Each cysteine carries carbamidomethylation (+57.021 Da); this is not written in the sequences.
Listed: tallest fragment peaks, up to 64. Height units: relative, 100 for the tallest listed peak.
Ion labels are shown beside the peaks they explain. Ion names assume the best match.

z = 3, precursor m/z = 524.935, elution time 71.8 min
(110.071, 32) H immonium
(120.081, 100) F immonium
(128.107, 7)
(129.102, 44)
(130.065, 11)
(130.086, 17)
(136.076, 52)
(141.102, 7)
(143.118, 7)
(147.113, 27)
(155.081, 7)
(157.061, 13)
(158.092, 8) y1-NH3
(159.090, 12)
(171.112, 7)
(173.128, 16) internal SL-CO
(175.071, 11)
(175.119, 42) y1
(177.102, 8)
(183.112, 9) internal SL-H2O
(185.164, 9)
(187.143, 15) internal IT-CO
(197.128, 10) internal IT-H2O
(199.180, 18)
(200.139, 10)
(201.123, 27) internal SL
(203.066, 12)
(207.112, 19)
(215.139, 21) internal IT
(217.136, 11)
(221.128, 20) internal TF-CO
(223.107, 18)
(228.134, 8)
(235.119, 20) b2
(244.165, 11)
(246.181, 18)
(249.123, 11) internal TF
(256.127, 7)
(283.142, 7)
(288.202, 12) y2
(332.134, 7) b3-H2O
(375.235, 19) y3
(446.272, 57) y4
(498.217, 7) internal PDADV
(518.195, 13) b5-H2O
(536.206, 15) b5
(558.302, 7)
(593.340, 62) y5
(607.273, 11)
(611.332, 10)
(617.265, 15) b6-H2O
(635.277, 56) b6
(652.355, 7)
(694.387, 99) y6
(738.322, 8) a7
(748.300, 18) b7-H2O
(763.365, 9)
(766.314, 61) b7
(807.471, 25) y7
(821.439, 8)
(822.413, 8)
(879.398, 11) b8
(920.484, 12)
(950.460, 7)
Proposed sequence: HPDADVMITFASLR (near certain)
Mods: none; Chemical formula: C69H109N19O21S; Theoretical neutral mass: 1571.7766 Da; Explained intensity: 64%; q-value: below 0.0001; Protein match: ATP-citrate synthase (100119651, A0A7M7H182); Position in protein: 550-563; Species: Nasonia vitripennis; Measured neutral mass: 1571.783 Da; Residues the ladder does not order: H1-P2, D3-D5

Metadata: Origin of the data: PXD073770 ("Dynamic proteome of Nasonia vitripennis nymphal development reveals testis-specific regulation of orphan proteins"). Species of origin: Nasonia vitripennis. The digestion used trypsin. The mass spectrometer used for acquisition was Q Exactive HF.